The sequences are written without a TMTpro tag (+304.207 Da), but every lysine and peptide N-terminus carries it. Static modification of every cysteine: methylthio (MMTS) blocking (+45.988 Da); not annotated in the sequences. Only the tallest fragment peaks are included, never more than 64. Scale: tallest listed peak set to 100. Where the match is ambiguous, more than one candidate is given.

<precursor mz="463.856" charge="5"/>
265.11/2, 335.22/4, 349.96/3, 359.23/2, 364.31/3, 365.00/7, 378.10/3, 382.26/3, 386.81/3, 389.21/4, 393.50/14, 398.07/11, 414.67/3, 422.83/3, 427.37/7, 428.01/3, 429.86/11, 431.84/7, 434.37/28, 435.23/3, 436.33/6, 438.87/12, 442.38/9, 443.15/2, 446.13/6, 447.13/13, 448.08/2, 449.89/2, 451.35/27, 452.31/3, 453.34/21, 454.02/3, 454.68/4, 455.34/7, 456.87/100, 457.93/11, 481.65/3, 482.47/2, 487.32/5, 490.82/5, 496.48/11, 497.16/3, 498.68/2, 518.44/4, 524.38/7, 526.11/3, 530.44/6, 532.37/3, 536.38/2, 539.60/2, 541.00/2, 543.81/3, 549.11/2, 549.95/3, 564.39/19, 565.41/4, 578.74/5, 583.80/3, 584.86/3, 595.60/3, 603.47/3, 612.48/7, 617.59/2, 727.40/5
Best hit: INHANHTGSNHTYLK, probability 0.99
Mods: only the fixed ones
Chemical formula: C89[13C]14H161N27[15N]4O29
Calculated monoisotopic mass: 2314.2428 Da
Intensity explained: 23%
Cleavages seen: 5 of 14
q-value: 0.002
Protein match: Inner nuclear membrane protein Man1 (LEMD3, Q9Y2U8)
Residues: 424-438
Species: Homo sapiens
Explained peaks:
265.11/2 <unassigned>, 335.22/4 <unassigned>, 349.96/3 <unassigned>, 359.23/2 <unassigned>, 364.31/3 <unassigned>, 365.00/7 <unassigned>, 378.10/3 <unassigned>, 382.26/3 <unassigned>, 386.81/3 <unassigned>, 389.21/4 <unassigned>, 393.50/14 <unassigned>, 398.07/11 <unassigned>, 414.67/3 <unassigned>, 422.83/3 <unassigned>, 427.37/7 <unassigned>, 428.01/3 <unassigned>, 429.86/11 <unassigned>, 431.84/7 <unassigned>, 434.37/28 <y1-NH3+>, 435.23/3 <y1-NH3+ isotope>, 436.33/6 <unassigned>, 438.87/12 <unassigned>, 442.38/9 <y9+++>, 443.15/2 <unassigned>, 446.13/6 <unassigned>, 447.13/13 <unassigned>, 448.08/2 <unassigned>, 449.89/2 <unassigned>, 451.35/27 <y1+>, 452.31/3 <y1+ isotope>, 453.34/21 <unassigned>, 454.02/3 <unassigned>, 454.68/4 <unassigned>, 455.34/7 <unassigned>, 456.87/100 <unassigned>, 457.93/11 <unassigned>, 481.65/3 <unassigned>, 482.47/2 <unassigned>, 487.32/5 <unassigned>, 490.82/5 <unassigned>, 496.48/11 <b6++>, 497.16/3 <unassigned>, 498.68/2 <unassigned>, 518.44/4 <unassigned>, 524.38/7 <unassigned>, 526.11/3 <unassigned>, 530.44/6 <unassigned>, 532.37/3 <b2+>, 536.38/2 <unassigned>, 539.60/2 <unassigned>, 541.00/2 <unassigned>, 543.81/3 <unassigned>, 549.11/2 <unassigned>, 549.95/3 <unassigned>, 564.39/19 <y2+>, 565.41/4 <y2+ isotope>, 578.74/5 <unassigned>, 583.80/3 <unassigned>, 584.86/3 <unassigned>, 595.60/3 <unassigned>, 603.47/3 <unassigned>, 612.48/7 <unassigned>, 617.59/2 <unassigned>, 727.40/5 <y3+>

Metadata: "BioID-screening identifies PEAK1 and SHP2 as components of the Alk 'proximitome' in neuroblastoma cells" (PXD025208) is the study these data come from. Source species: Homo sapiens. Sample conditions: strain: neuroblastoma cell line expressing inducible ALK-BirA*; material: cells; extract: streptavidin pull-down of biotinylated proteins. Proteins were cut into peptides with trypsin. Instrument = Orbitrap Fusion Lumos; fragmentation = CID. Expect fragment mass errors of up to 0.5 m/z.